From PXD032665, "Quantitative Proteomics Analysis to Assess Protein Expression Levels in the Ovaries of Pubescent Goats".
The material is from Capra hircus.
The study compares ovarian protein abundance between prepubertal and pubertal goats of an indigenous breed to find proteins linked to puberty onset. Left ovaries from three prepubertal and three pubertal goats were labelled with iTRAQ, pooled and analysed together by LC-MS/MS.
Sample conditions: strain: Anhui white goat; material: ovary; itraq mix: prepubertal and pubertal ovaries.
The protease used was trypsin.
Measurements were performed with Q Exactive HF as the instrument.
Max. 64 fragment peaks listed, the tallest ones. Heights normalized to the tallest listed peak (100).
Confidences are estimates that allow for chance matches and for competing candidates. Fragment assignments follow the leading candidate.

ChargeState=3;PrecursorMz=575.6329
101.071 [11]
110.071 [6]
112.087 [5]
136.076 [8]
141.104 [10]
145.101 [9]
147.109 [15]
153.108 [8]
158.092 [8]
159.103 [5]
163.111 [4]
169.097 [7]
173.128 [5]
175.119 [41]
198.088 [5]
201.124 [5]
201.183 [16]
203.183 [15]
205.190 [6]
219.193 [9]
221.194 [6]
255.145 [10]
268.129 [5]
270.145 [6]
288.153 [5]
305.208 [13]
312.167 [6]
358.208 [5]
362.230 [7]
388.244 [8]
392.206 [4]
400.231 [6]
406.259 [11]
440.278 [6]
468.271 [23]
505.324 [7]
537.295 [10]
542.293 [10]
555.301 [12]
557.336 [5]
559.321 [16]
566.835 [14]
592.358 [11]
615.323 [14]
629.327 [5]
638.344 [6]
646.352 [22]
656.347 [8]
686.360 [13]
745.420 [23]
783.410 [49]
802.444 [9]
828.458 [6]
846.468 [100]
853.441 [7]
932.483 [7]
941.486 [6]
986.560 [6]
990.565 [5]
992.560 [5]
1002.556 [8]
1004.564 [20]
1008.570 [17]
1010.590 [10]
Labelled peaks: 175.119 (y1), 400.231 (y4), 615.323 (y6), 686.360 (y7), 783.410 (y8), 392.206 (y8^2+), 941.486 (y10), 468.271 (b1), 555.301 (b2), 656.347 (b3), 158.092 (y1-NH3), 255.145 (y2-NH3), 312.167 (y3-NH3), 537.295 (b2-H2O), 638.344 (b3-H2O), 853.441 (b5-H2O), 440.278 (a1), 101.071 (Q immonium), 112.087 (R-NH3 immonium), 136.076 (Y immonium)
Best candidate: [iTRAQ8plex]-YSTQSAPASQAGPR (99%)
Calculated monoisotopic mass: 1723.8796 Da
Intensity explained: 34%
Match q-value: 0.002
Measured neutral mass: 1723.877 Da